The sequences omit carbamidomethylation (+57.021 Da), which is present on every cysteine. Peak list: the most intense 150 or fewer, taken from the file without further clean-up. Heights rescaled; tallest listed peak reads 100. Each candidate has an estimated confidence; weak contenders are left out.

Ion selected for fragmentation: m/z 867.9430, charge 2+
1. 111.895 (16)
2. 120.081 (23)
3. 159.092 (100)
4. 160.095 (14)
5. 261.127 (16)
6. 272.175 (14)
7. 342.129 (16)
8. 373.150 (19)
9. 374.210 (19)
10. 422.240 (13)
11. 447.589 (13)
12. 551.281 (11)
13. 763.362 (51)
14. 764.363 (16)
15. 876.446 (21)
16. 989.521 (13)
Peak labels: 422.240 (y3) | 551.281 (y4) | 763.362 (y6) | 876.446 (y7) | 989.521 (y8) | 373.150 (b3) | 261.127 (int. IM[Oxidation]) | 342.129 (int. PDE) | 374.210 (int. IM[Oxidation]I) | 120.081 (immonium F) | 159.092 (immonium W) | 160.095 (immonium W+i) | 764.363 (y6+i)
Best match: ADWIM[Oxidation]ILLPDEFQK
Confidence: 0.90
Competing matches: none in contention
Modified residues: oxidation on M5
Theoretical neutral mass: 1733.8698 Da
Mass error: +0.9 ppm
Explained intensity: 88%
Bond coverage: 6 of 13
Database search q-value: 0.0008
Neutral mass: 1733.871 Da
Termini: one end was not made by the enzyme
Order not shown by the fragments: A1-W3, I4-I6, P9-D10, F12-K14

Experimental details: The sample under study is from Synechococcus elongatus PCC 7942 = FACHB-805. The study examines how thylakoid membranes and photosynthetic complexes are formed in the cyanobacterium Synechococcus elongatus PCC 7942. Thylakoid biogenesis was modulated by light: cultures were grown 14 days under growth light or high light, then the high-light culture was moved to low light for 5 days. Thylakoid membrane proteomes were compared across these stages by label-free quantification. Sample details: strain: PCC 7942; material: isolated thylakoid membranes; genotype: wild type; medium: BG11; treatment: growth light (40 µmol photons m-2 s-1); time: 14 days. Enzyme: trypsin. Acquisition instrument: Q Exactive.